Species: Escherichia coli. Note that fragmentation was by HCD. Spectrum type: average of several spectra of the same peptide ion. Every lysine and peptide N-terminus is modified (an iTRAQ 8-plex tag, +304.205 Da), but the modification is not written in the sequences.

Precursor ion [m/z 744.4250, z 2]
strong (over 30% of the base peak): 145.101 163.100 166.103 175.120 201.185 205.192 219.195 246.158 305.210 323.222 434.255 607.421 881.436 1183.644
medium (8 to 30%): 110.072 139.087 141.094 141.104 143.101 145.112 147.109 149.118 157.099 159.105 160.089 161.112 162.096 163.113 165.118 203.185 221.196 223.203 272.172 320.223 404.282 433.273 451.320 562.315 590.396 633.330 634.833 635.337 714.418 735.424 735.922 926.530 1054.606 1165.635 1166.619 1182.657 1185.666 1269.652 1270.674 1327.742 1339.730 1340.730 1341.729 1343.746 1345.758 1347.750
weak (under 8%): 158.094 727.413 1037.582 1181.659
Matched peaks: 175.120 is y1 | 607.421 is y2 | 926.530 is y5 | 1054.606 is y6 | 434.255 is b1 | 562.315 is b2 | 881.436 is b5 | 158.094 is y1-NH3 | 590.396 is y2-NH3 | 1037.582 is y6-NH3 | 735.424 is prec-H2O^2+ | 735.922 is prec-NH3^2+ | 305.210 is cleaved tag
Suggested sequence: EQFGDKR (prob. 98%)
Modified residues: only the fixed ones
Monoisotopic mass: 1486.8353 Da
Bonds covered: 4 of 6
Protein match: DNA gyrase subunit A (gyrA, P0AES4)
Protein positions: 511-517
Order not fixed by the main ion series: F3-D5